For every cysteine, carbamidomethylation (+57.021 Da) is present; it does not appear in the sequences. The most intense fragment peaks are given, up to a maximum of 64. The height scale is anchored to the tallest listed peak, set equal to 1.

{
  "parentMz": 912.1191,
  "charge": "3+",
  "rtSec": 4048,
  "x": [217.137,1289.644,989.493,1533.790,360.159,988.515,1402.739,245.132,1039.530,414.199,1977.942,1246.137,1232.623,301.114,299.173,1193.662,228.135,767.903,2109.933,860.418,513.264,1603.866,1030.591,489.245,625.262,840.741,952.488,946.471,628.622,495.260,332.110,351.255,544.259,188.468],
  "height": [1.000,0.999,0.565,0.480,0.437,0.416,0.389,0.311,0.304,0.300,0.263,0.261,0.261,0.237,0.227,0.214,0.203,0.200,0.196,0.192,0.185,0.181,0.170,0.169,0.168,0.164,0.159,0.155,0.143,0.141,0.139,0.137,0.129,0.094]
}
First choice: IMDAGGLVSDEIMIGMIKEELNNNK (strong, 90%)
Formula: C115H196N30O40S3
Calculated monoisotopic mass: 2733.3387 Da
Mass error: -1.2 ppm
Backbone bonds with an ion: 10 of 24
Measured neutral mass: 2733.335 Da
Stretches of unproven order: I1-M2, A4-V8, S9-I12, M16-I17, E19-L21, N22-K25
Peak assignments: a2 at 217.137; internal LN at 228.135; b2 at 245.132; internal AGGL at 299.173; internal DAGG at 301.114; internal SDE at 332.110; b3 at 360.159; y4 at 489.245; y7 at 860.418; y8 at 988.515; y17^2+ at 989.493; y10 at 1232.623; y11 at 1289.644; y12 at 1402.739; y13 at 1533.790; y17 at 1977.942

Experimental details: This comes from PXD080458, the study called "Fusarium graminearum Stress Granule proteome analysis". Origin (species): Fusarium graminearum. Sample details: extract: stress granule-enriched fraction. Protease used: trypsin. Acquisition was done on Q Exactive.